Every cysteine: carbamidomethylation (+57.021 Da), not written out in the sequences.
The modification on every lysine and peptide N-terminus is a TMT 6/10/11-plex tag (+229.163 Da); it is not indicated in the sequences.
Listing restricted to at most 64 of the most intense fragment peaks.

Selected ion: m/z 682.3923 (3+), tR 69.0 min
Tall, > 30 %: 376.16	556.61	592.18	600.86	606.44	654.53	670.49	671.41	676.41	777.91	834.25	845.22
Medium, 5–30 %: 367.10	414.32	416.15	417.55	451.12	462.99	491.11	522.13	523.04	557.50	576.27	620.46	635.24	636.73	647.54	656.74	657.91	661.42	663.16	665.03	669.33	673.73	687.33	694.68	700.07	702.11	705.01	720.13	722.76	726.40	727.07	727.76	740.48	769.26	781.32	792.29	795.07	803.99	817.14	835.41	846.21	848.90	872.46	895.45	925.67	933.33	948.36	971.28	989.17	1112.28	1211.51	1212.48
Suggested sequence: ASLGSSLPGLVNQTDK (90%)
PTMs: only the fixed ones
Mass error: -0.9 ppm
Explained intensity: 47%
Bonds covered: 7 of 15
From protein: Neuron navigator 2 (Nav2, V9GXT3)
Taxon: Mus musculus
Stretches of unproven order: A1-L7, P8-L10
Peak annotations: y1 (376.16), y5^2 (417.55), y2 (491.11), b10^2 (556.61), y3 (592.18), y9^2 (600.86), b11^2 (606.44), b12^2 (663.16), prec-18^3 (676.41), y4 (720.13), b13^2 (727.76), b14^2 (777.91), y5 (834.25), b7 (845.22), b7 13C (846.21), y6 (933.33), b11 (1211.51)

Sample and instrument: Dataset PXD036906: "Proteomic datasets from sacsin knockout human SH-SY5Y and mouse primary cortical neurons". The origin of the sample is Mus musculus. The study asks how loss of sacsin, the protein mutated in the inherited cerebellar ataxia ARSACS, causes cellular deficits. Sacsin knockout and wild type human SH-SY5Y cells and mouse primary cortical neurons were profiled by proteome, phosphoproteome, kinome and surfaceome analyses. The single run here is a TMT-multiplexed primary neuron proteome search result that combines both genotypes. Peptides were generated by digestion with trypsin. These are CID spectra. Fragment m/z values are accurate only to about 0.5.